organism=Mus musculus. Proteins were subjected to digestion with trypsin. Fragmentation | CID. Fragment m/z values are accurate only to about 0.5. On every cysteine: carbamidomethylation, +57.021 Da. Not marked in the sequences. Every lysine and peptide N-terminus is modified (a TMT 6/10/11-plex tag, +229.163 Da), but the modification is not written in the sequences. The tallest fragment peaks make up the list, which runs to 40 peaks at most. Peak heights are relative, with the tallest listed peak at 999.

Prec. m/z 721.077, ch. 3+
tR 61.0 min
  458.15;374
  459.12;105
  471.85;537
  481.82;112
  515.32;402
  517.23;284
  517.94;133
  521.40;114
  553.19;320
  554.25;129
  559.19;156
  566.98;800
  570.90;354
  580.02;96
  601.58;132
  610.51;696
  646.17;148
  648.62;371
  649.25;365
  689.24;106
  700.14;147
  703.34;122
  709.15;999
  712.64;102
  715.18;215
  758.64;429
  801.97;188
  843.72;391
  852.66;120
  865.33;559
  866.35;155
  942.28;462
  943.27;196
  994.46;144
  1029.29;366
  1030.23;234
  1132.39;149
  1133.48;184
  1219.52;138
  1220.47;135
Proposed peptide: PLLPSQPAVSPQASTPVSR (prob. 90%)
Modifications: only the fixed ones; Elemental formula: C93[13C]4H162N25[15N]O29; Calculated mass: 2160.2106 Da; Bonds covered: 11 of 18; Stretches of unproven order: P1-L3, P4-S5, P11-A13, P16-S18
Matched peaks:
  458.15;374 <y4>
  459.12;105 <y4+i>
  471.85;537 <y9(2+)>
  481.82;112 <b7(2+)>
  515.32;402 <y10(2+)>
  517.23;284 <b8(2+)>
  517.94;133 <?>
  521.40;114 <?>
  553.19;320 <b3>
  554.25;129 <b3+i>
  559.19;156 <y5>
  566.98;800 <b9(2+)>
  570.90;354 <?>
  580.02;96 <?>
  601.58;132 <?>
  610.51;696 <b10(2+)>
  646.17;148 <y6>
  648.62;371 <y13(2+)>
  649.25;365 <?>
  689.24;106 <?>
  700.14;147 <y7-NH3>
  703.34;122 <?>
  709.15;999 <?>
  712.64;102 <y14(2+)>
  715.18;215 <precursor-H2O(3+)>
  758.64;429 <b13(2+)>
  801.97;188 <b14(2+)>
  843.72;391 <?>
  852.66;120 <?>
  865.33;559 <b6>
  866.35;155 <b6+i>
  942.28;462 <y9>
  943.27;196 <y9+i>
  994.46;144 <b18(2+)>
  1029.29;366 <y10>
  1030.23;234 <y10+i>
  1132.39;149 <b9>
  1133.48;184 <?>
  1219.52;138 <b10>
  1220.47;135 <?>